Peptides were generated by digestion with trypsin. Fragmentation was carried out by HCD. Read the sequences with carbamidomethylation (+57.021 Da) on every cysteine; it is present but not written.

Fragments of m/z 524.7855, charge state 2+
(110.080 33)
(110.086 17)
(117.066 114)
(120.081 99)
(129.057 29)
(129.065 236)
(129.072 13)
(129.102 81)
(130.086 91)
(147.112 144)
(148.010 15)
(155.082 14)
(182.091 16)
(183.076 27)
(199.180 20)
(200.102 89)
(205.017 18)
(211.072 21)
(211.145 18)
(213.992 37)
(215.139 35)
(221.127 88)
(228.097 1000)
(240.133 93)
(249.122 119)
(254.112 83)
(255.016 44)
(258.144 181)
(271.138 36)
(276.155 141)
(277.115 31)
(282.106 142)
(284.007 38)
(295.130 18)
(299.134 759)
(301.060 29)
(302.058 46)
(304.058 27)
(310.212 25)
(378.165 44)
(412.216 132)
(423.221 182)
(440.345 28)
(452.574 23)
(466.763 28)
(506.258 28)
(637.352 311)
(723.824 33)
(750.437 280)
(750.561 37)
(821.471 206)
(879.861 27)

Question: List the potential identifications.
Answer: [Acetyl]-GQALITFEK, probability 0.99

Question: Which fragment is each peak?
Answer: imm(F) = 120.081; y(1)-H2O+ = 129.102; y(1)-NH3+ = 130.086; y(1)+ = 147.112; a(2)+ = 200.102; b(2)-NH3+ = 211.072; internal IT = 215.139; internal TF-CO = 221.127; b(2)+ = 228.097; internal TF = 249.122; y(2)-H2O+ = 258.144; a(3)+ = 271.138; y(2)+ = 276.155; internal FE = 277.115; b(3)-NH3+ = 282.106; b(3)+ = 299.134; internal TFE = 378.165; b(4)+ = 412.216; y(3)+ = 423.221; y(4)-H2O+ = 506.258; y(5)+ = 637.352; y(6)+ = 750.437; y(7)+ = 821.471